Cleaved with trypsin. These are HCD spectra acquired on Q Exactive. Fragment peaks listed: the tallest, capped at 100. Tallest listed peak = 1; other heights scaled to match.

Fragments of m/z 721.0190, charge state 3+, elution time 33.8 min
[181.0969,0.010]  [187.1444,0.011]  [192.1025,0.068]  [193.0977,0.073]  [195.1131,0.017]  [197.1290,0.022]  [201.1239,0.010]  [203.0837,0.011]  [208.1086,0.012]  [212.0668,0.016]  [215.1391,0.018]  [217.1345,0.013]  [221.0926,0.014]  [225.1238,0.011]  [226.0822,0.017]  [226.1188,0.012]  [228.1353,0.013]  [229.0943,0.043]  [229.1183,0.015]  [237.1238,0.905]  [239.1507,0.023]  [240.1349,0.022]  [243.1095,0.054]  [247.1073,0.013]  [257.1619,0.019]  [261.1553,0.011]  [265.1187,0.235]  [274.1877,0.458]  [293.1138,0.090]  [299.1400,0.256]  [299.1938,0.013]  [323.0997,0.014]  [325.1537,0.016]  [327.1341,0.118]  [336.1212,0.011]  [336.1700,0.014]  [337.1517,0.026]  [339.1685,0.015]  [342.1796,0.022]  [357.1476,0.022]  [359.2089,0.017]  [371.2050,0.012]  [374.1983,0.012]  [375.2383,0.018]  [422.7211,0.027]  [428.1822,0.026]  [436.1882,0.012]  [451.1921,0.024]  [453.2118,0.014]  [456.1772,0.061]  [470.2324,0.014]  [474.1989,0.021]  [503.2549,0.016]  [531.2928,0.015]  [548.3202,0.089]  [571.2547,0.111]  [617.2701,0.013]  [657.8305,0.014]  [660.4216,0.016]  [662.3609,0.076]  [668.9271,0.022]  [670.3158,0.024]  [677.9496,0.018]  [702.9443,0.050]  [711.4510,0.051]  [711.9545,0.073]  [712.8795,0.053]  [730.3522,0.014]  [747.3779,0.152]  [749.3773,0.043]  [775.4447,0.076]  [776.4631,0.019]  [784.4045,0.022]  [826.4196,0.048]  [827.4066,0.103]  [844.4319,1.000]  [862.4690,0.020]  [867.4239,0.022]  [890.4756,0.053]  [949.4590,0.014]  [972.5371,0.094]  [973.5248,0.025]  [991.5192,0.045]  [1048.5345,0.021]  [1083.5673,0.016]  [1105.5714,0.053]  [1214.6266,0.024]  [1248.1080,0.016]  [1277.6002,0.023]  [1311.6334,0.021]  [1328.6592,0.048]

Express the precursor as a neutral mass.
First m/z − 1.00728, then × 3: 2160.035 Da.

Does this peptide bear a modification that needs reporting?
The answer is no.

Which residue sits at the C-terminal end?
Residue: arginine (R).

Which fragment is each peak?
274.19 is y2 +VR, 195.11 is y3^2 +D, 503.25 is y4 +N, 747.38 is y6 +PF, 374.20 is y6^2, 844.43 is y7 +P, 422.72 is y7^2, 972.54 is y8 +K, 1214.63 is y10 +NQ, 1328.66 is y11 +N, 867.42 is y14^2 +YEI, 265.12 is b2 +TY, 428.18 is b3 +Y, 257.16 is y2-NH3, 371.21 is y3-H2O, 730.35 is y6-NH3, 826.42 is y7-H2O, 827.41 is y7-NH3, 1083.57 is y9-NH3, 1311.63 is y11-NH3, 712.88 is y12-NH3^2, 247.11 is b2-H2O, 237.12 is a2, 228.14 is internal-IN, 229.09 is internal-NN, 243.11 is internal-NQ, 293.11 is internal-YE, 299.14 is internal-YY-CO, 327.13 is internal-YY, 342.18 is internal-INN, 456.18 is internal-YYE, 474.20 is internal-PFND, 571.25 is internal-PPFND, 670.32 is internal-PPFNDV

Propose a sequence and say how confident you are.
TYYYEINNQKPPFNDVR
Match probability: 99%

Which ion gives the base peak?
The m/z 844.4319 peak is y7, meaning the last 7 residues (PPFNDVR), charge 1+.